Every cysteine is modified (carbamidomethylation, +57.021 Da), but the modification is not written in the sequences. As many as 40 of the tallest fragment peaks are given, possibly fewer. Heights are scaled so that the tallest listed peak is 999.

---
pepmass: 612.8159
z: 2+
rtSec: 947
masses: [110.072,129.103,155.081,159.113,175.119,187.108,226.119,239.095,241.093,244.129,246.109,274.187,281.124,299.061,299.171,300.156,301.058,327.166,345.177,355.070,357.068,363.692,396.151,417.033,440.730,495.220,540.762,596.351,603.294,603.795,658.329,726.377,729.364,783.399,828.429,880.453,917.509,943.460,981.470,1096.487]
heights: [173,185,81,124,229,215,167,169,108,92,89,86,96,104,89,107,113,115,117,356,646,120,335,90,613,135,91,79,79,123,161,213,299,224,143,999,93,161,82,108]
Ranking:
1) VSGTPGPSGPSGPK, 0.90
Elemental formula: C52H85N15O19 | Calculated mass: 1223.6146 Da | Precursor mass error: +2.1 ppm | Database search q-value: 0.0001 | Neutral mass: 1223.617 Da
Peak assignments: y1-H2O = 129.103 | internal-PG = 155.081 | a2 = 159.113 | b2 = 187.108 | b3-H2O = 226.119 | b3 = 244.129 | internal-SGT = 246.109 | b4-H2O = 327.166 | b4 = 345.177 | y8²⁺ = 363.692 | y10²⁺ = 440.730 | y8 = 726.377 | y9 = 783.399 | y10 = 880.453 | b12 = 981.470

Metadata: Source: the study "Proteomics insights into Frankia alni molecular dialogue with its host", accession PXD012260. Origin (species): Frankia alni ACN14a. Sample conditions: strain: ACN14a. Protein cleavage by trypsin. Spectrometer: Q Exactive.